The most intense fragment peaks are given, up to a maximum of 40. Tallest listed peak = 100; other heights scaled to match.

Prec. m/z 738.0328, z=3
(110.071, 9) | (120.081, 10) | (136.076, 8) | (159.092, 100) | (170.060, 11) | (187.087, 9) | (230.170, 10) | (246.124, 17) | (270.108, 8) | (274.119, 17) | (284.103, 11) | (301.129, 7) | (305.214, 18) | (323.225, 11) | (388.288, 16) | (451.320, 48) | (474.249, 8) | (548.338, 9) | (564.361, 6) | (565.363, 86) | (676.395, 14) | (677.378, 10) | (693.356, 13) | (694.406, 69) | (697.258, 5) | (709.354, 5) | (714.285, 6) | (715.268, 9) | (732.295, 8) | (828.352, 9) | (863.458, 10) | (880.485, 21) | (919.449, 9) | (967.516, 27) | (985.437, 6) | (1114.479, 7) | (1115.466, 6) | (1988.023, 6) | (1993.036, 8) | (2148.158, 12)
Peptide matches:
  WNTDNTLGTEISWENK[TMTpro] | 90%
Formula: C91[13C]7H147N23[15N]2O33
Theoretical neutral mass: 2211.0769 Da
Error: -0.1 ppm
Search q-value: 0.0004
Protein's organism: Rattus norvegicus
Precursor neutral mass: 2211.077 Da
Fragment matches: 451.320 [y1]; 565.363 [y2]; 694.406 [y3]; 880.485 [y4]; 967.516 [y5]; 301.129 [b2]; 732.295 [b6]; 548.338 [y2-NH3]; 676.395 [y3-H2O]; 677.378 [y3-NH3]; 863.458 [y4-NH3]; 284.103 [b2-NH3]; 714.285 [b6-H2O]; 715.268 [b6-NH3]; 828.352 [b7-NH3]; 985.437 [b9-H2O]; 1114.479 [b10-H2O]; 1115.466 [b10-NH3]; 246.124 [int SW-CO]; 274.119 [int SW]; 159.092 [immonium W]; 305.214 [cleaved tag]

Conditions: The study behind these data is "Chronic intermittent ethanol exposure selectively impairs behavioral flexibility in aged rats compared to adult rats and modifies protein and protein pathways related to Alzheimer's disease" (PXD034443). The sample originates from Rattus norvegicus. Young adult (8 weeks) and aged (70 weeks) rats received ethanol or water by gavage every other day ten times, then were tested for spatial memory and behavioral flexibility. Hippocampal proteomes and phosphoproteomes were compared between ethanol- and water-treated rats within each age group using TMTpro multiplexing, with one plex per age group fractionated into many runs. Sample conditions: material: hippocampus; time: young adult (8 weeks old at start); tmt mix: ethanol gavage and water gavage rats; fraction: 16. Digestion protease: trypsin. Instrument | Q Exactive HF.